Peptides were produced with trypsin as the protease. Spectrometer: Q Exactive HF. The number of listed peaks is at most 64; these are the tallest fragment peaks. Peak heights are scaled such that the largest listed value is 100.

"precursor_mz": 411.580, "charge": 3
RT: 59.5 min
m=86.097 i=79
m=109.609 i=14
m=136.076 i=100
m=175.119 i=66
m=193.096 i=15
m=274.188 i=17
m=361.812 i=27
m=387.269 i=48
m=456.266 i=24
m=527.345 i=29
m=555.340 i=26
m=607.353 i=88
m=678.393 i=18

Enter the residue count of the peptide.
The peptide is 10 residues long.

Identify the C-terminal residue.
Arginine, symbol R.

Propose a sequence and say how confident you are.
RIWVAGYIVR (99%)

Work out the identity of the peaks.
mz,ion
136.08,Imm-Y
607.35,y5+
86.10,Imm-L/I
175.12,y1+
387.27,y3+
527.35,a4+
555.34,b4+
456.27,b3+
678.39,y6+
274.19,y2+

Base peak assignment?
Ion: Imm-Y. m/z: 136.076. Corresponds to the immonium ion of tyrosine.

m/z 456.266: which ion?
What appears at m/z 456.266 is b3+, namely the first 3 residues (RIW), charge 1+.